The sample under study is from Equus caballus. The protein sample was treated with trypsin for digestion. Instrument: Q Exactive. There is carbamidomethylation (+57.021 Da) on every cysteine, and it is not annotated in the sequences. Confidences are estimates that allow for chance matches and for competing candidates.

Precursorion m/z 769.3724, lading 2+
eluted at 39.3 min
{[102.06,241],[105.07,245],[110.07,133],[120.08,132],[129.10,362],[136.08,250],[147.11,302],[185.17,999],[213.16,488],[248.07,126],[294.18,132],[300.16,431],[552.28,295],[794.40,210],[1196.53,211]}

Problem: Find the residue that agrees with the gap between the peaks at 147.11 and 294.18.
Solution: A difference of 147.07 is observed; it matches phenylalanine (F), residue mass 147.07.

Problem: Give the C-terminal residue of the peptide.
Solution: Lysine (K).

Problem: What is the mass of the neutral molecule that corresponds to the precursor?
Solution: From (m/z − 1.00728) × 2 we get 1536.730 Da.

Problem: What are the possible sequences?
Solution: LVENCQLENGSFK
How sure: 99%

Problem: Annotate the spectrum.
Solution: a2 (185.17) | b2 (213.16) | y1-H2O (129.10) | y1 (147.11) | y5 (552.28) | E immonium (102.06) | y10 (1196.53) | y7 (794.40) | y2 (294.18) | F immonium (120.08)

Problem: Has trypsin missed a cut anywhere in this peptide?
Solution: None.

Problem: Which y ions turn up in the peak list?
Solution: y1, y2, y5, y7 and y10.